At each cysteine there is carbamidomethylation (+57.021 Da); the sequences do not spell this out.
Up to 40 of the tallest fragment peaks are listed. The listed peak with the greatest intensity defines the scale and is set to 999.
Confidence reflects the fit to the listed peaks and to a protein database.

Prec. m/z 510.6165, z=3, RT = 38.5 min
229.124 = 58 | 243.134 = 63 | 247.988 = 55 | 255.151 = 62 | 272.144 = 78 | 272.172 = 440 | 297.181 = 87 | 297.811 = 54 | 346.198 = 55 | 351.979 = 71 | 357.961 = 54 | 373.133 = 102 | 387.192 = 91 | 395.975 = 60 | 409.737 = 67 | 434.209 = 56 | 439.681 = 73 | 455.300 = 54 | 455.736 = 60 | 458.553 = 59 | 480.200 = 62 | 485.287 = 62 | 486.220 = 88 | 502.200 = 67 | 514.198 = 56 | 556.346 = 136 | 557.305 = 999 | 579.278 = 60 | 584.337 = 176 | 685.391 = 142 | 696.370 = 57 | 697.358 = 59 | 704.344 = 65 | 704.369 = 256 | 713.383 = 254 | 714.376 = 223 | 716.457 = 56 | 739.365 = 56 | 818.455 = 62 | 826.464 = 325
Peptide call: VKLNEEIFGLDPR
Confidence in the match: 99%
Runners-up: none
Calculated monoisotopic mass: 1528.8249 Da
Cleavages seen: 7 of 12
Residues whose order the peaks leave open: V1-N4, G9-L10, P12-R13
Annotated peaks:
229.124 = 58 = n/a | 243.134 = 63 = int. EI | 247.988 = 55 = n/a | 255.151 = 62 = n/a | 272.144 = 78 = n/a | 272.172 = 440 = y2 | 297.181 = 87 = n/a | 297.811 = 54 = n/a | 346.198 = 55 = n/a | 351.979 = 71 = n/a | 357.961 = 54 = n/a | 373.133 = 102 = int. NEE | 387.192 = 91 = y3 | 395.975 = 60 = n/a | 409.737 = 67 = n/a | 434.209 = 56 = n/a | 439.681 = 73 = n/a | 455.300 = 54 = b4 | 455.736 = 60 = n/a | 458.553 = 59 = n/a | 480.200 = 62 = n/a | 485.287 = 62 = n/a | 486.220 = 88 = int. LNEE | 502.200 = 67 = n/a | 514.198 = 56 = n/a | 556.346 = 136 = a5 | 557.305 = 999 = y5 | 579.278 = 60 = n/a | 584.337 = 176 = b5 | 685.391 = 142 = a6 | 696.370 = 57 = b6-NH3 | 697.358 = 59 = n/a | 704.344 = 65 = n/a | 704.369 = 256 = y6 | 713.383 = 254 = b6 | 714.376 = 223 = n/a | 716.457 = 56 = n/a | 739.365 = 56 = n/a | 818.455 = 62 = n/a | 826.464 = 325 = b7

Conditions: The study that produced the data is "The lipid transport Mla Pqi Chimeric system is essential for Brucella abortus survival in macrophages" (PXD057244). Sample: Brucella abortus. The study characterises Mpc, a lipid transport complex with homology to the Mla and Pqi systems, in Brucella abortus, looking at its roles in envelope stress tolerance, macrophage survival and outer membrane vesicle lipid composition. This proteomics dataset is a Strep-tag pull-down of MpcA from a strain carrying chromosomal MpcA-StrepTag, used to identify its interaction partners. Conditions of this sample: material: cell lysate; extract: Strep-tag affinity pull-down of MpcA (MagStrep XT beads). Enzyme used for proteolysis: trypsin. The peptides were measured on timsTOF Pro.